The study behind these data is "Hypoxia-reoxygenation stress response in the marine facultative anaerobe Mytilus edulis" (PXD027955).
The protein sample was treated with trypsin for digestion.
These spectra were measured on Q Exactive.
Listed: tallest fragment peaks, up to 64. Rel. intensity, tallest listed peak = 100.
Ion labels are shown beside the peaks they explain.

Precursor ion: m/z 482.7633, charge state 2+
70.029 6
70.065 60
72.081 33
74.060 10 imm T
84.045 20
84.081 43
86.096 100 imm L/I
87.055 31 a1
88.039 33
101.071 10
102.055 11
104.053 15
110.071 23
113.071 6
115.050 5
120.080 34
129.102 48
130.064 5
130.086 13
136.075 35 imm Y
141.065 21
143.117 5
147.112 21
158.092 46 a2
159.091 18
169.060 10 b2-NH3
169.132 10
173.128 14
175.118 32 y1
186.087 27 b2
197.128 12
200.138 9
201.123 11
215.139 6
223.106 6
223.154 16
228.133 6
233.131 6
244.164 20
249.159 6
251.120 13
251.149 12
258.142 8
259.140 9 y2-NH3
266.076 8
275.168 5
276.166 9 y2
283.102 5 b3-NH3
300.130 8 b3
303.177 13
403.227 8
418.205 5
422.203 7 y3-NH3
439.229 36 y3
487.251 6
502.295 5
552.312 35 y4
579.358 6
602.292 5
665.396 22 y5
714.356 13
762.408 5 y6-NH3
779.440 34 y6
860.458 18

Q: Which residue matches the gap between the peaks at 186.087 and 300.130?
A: Taking the difference yields 114.043, in agreement with asparagine (N), residue mass 114.043.

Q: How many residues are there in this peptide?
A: It contains 8 residues.

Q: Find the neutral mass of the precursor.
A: That works out to 963.512 Da: (m/z − 1.00728) × 2.

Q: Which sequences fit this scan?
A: NANLLYTR
Match confidence: 99%

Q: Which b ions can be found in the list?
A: b2 and b3.

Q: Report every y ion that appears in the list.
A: y1, y2, y3, y4, y5 and y6.